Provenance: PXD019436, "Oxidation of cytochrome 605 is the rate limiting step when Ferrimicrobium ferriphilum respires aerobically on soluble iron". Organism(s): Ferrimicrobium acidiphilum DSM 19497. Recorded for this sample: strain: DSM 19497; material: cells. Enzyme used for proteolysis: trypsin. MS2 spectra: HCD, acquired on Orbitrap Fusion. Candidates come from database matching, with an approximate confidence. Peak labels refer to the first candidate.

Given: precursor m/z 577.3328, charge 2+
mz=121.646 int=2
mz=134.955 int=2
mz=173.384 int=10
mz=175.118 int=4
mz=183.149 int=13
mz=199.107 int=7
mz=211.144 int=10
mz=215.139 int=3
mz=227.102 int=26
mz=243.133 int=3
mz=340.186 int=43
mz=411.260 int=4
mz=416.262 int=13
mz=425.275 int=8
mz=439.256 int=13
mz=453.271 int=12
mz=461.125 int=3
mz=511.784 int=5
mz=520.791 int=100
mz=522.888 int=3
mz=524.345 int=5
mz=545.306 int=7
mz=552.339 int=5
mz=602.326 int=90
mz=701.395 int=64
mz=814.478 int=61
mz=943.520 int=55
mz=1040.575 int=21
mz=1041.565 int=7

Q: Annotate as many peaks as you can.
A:
  175.118 y1
  183.149 a2
  199.107 internal PE-CO
  211.144 b2
  215.139 internal EL-CO
  227.102 internal PE
  243.133 internal EL
  340.186 b3
  416.262 y4
  425.275 a4
  439.256 internal PELV
  453.271 b4
  511.784 y10-H2O 2+
  520.791 y10 2+
  524.345 a5
  545.306 y5
  552.339 b5
  602.326 y6
  701.395 y7
  814.478 y8
  943.520 y9
  1040.575 y10

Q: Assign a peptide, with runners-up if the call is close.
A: LPELVGQ(deam)GIAR - 0.99

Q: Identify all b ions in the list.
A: b2, b3, b4 and b5.

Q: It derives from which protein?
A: 2,3-dehydroadipyl-CoA hydratase (paaF2, A0A0D8FU76), residues 165 to 175.

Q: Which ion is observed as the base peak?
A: Assignment for m/z 520.791: y10 2+, i.e. the last 10 residues (PELVGQGIAR), charge 2+.